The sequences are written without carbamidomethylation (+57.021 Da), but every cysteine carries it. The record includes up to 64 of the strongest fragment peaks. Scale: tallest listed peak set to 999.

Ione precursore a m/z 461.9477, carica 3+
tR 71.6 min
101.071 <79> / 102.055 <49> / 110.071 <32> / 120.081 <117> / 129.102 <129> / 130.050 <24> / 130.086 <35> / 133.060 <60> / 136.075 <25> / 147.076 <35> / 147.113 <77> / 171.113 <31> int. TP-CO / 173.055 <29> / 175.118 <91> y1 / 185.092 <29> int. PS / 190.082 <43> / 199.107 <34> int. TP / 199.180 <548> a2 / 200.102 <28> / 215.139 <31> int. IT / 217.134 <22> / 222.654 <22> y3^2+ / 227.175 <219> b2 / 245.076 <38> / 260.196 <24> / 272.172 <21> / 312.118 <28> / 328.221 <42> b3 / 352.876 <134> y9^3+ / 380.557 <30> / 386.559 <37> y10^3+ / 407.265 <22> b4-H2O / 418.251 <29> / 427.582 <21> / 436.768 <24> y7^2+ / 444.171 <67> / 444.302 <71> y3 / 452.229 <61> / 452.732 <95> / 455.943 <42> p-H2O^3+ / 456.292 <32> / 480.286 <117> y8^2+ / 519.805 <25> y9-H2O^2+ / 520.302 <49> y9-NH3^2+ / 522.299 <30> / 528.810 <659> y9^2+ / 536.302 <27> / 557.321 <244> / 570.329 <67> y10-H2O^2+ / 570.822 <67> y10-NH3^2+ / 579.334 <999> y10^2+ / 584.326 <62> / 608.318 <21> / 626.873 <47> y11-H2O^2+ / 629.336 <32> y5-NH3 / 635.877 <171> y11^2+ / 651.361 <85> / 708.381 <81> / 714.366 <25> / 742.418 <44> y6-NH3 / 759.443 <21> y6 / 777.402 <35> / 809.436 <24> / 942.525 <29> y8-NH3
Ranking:
1. LITPSILSDRLR - 99%
Molecular formula: C61H110N18O18
Theoretical neutral mass: 1382.8245 Da
Share of listed intensity explained: 67%
Bonds covered: 8 of 11
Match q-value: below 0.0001
Precursor neutral mass: 1382.821 Da

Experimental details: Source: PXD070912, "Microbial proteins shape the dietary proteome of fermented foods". Metaproteomic survey of 17 fermented foods, each analysed in triplicate, to measure how much microbial protein contributes to the food proteome. This subset holds three tempeh runs. Sample conditions: material: tempeh; extract: SDS lysate, S-Trap tryptic peptides. Protein digestion was performed with trypsin. Fragmentation by HCD; spectra measured on Orbitrap Exploris 480.